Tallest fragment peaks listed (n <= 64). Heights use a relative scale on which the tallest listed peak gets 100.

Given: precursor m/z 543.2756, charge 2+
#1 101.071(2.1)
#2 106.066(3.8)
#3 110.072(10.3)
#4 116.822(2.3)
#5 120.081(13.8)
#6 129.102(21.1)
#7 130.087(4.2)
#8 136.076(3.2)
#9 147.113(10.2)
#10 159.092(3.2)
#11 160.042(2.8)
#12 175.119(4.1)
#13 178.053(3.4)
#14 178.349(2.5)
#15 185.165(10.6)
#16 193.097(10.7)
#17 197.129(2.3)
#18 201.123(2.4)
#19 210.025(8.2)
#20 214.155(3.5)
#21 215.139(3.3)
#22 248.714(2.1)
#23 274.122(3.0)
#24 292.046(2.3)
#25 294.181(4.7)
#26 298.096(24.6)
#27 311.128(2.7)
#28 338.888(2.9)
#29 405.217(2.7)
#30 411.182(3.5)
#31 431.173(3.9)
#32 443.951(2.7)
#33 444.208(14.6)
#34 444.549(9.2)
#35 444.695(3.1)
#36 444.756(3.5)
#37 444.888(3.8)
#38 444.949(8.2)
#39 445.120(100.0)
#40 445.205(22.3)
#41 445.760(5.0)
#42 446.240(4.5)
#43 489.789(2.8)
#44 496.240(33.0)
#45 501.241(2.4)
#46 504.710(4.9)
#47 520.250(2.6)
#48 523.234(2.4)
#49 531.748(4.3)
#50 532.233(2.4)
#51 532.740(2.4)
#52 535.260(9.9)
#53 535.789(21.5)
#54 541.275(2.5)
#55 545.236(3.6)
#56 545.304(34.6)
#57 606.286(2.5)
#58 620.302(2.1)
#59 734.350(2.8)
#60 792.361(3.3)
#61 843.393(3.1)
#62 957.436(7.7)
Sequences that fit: {"KNDFTWFK": 0.75, "none of these": 0.25}
Neutral mass: 1084.537 Da
Annotation: y(1) at 147.11 | y(2) at 294.18 | y(6) at 843.39 | y(7) at 957.44 | b(5) at 606.29 | b(6) at 792.36 | y(1)-H2O at 129.10 | y(1)-NH3 at 130.09 | F immonium at 120.08 | W immonium at 159.09

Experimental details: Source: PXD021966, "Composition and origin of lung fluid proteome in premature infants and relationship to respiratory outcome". In terms of species, the sample is from Homo sapiens. Global proteomics of tracheal aspirate and plasma from intubated extremely premature infants with lung injury, to find the composition and origin of lung fluid proteins and candidate biomarkers of later respiratory outcome. This deposit contains tracheal aspirate and plasma runs from different infants. Recorded for this sample: material: tracheal aspirate; clinical group: intubated premature infant with lung injury. Proteolytic enzyme: trypsin. Note that the data were acquired on Q Exactive with HCD fragmentation.